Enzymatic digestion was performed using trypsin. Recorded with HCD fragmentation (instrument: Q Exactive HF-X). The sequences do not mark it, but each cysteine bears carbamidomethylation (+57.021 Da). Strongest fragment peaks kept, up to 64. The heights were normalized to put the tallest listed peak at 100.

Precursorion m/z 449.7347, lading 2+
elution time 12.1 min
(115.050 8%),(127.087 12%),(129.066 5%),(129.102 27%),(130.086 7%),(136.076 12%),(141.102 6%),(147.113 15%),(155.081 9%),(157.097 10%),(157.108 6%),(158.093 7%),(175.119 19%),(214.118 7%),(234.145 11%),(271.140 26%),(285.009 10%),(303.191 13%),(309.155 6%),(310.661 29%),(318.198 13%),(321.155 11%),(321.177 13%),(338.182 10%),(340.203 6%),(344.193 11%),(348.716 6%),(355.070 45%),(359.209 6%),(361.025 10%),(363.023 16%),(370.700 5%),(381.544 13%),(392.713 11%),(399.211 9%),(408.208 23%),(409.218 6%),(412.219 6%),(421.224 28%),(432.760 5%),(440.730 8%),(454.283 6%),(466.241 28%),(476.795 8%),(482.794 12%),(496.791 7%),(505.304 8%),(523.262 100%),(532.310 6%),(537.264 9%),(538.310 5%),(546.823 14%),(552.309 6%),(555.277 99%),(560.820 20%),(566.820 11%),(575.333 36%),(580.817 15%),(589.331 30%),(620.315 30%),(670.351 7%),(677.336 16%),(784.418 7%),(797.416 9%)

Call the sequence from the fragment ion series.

The 2+ precursor ion, m/z 449.7347, has neutral mass 897.455 Da.

y series, reading in from the C-terminus, initial value water plus a proton (19.018):
y1 147.113: +128.095 = K
y2 234.145: +87.032 = S
y3 321.177: +87.032 = S
y4 408.208: +87.031 = S
y5 555.277: +147.069 = F
y? 797.416: +242.139 = possibly E + L/I, or K + N
MH+ - last y ion: 101.05 = T

That gives T[gap 242.139]FSSSK; these steps do not settle the rest.

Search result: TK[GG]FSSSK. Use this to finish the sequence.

242.139: K[GG], 242.138 by calculation
Peptide mass: 897.456 Da (calculated).

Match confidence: high
Fragment assignments: 147.113 y1, 234.145 y2, 321.177 y3, 408.208 y4, 555.277 y5, 797.416 y6, 399.211 y6^2, 344.193 b2, 129.102 y1-H2O, 130.086 y1-NH3, 537.264 y5-H2O, 440.730 precursor-H2O^2